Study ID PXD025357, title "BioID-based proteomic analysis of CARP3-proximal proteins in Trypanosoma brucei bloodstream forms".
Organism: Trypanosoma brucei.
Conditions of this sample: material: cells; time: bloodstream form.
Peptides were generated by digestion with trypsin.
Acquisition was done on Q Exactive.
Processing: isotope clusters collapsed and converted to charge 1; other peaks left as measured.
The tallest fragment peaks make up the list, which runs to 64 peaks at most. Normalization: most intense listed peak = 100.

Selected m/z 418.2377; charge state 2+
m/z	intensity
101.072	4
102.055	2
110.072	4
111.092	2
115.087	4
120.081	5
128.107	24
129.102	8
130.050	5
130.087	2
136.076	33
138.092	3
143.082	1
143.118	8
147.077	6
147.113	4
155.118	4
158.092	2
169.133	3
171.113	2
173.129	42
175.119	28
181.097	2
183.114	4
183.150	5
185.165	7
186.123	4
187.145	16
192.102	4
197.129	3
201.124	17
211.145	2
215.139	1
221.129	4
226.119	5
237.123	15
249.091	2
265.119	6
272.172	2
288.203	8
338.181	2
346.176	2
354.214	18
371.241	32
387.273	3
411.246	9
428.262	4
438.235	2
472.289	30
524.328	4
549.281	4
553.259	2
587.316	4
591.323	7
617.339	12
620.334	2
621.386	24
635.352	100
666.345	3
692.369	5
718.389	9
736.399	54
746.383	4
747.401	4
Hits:
1. VTYTPVR, confident, 98%
Modifications: none | Molecular formula: C38H62N10O11 | Monoisotopic mass: 834.4600 Da | Precursor error: +1.1 ppm | Bonds covered: 5 of 6 | From protein: Uncharacterized protein (Tb11.01.8770, Q380Y7) | Location: 802-808 | Species: Trypanosoma brucei | Order not fixed by the main ion series: P5-V6
Ions assigned:
175.12  y1
371.24  y3
472.29  y4
635.35  y5
736.40  y6
201.12  b2
158.09  y1-NH3
354.21  y3-NH3
617.34  y5-H2O
718.39  y6-H2O
183.11  b2-H2O
346.18  b3-H2O
173.13  a2
169.13  PV-CO internal
197.13  PV internal
237.12  TY-CO internal
265.12  TY internal
136.08  Y immonium